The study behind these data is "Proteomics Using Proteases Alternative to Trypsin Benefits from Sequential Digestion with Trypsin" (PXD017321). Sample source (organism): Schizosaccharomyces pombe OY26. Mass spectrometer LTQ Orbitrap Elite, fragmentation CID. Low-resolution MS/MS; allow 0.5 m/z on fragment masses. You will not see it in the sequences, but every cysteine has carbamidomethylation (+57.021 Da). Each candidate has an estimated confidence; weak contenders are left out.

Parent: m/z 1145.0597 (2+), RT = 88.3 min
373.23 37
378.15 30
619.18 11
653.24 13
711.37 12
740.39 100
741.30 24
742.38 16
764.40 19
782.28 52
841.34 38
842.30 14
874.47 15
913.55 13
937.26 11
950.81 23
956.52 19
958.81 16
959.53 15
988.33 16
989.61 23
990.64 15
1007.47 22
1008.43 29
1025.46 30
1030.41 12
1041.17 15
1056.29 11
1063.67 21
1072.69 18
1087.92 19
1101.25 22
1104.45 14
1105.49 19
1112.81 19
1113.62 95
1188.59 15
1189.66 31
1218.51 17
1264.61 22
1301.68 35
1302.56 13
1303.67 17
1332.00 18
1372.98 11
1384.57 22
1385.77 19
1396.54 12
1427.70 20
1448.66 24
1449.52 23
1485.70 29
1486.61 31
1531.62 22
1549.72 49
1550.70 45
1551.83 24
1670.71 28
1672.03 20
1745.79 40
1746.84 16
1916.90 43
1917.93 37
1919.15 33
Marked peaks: 373.23 y4; 378.15 b3; 619.18 b5; 740.39 y8; 741.30 y8 isotope; 764.40 b6-H2O; 782.28 b6; 841.34 y9; 842.30 y9 isotope; 956.52 y17 2+; 988.33 y10; 1007.47 b8-H2O; 1008.43 b8-NH3; 1025.46 b8; 1188.59 b9; 1264.61 y12; 1301.68 b10; 1302.56 b10 isotope; 1448.66 b11; 1449.52 b11 isotope; 1531.62 b12-H2O; 1549.72 b12; 1550.70 b12 isotope; 1670.71 y15; 1745.79 b14; 1746.84 b14 isotope; 1916.90 b16; 1917.93 b16 isotope
Match: DYVLKYKDYLM[Oxidation]TPVGNPEGA [0.99]
Modified residues: oxidation on M11 | Chemical formula: C104H157N23O33S | Calculated mass: 2288.1035 Da | Precursor error: +0.6 ppm | Matched intensity: 54% | Bonds covered: 10 of 19 | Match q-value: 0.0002 | Source protein: Fructose-bisphosphate aldolase (fba1, P36580) | Location: 301-320 | Species: Schizosaccharomyces pombe